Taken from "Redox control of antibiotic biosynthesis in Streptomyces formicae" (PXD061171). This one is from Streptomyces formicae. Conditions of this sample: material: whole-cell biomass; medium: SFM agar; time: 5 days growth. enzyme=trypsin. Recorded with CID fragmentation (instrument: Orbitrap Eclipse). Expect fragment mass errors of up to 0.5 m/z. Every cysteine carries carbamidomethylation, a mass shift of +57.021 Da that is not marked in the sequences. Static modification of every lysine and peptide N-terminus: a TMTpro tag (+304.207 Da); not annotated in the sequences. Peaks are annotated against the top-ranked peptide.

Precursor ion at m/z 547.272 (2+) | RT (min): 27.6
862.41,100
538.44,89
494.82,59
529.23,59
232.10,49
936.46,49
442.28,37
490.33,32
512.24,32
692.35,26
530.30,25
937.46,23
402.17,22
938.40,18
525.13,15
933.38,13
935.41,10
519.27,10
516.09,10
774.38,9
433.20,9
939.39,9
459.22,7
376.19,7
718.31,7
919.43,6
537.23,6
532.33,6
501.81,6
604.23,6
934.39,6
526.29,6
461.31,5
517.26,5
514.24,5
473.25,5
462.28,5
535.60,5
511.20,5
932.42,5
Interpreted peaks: 232.10 [y(2)], 376.19 [b(1)], 473.25 [b(2)-NH3], 490.33 [b(2)], 538.44 [parent-H2O++], 604.23 [y(5)], 718.31 [y(6)], 862.41 [b(5)], 919.43 [b(6)]
Peptide call: ANPCDGR
Assignment confidence: very likely, 95%
PTMs: only the fixed ones | Chemical formula: C37[13C]7H73N13[15N]2O15S | Monoisotopic mass: 1092.5307 Da | Share of listed intensity explained: 37% | Protein: Myo-inositol 2-dehydrogenase (KY5_6623c, A0A291QIW0) | Position in protein: 298-304 | Precursor neutral mass: 1092.529 Da | Order not fixed by the main ion series: P3-D5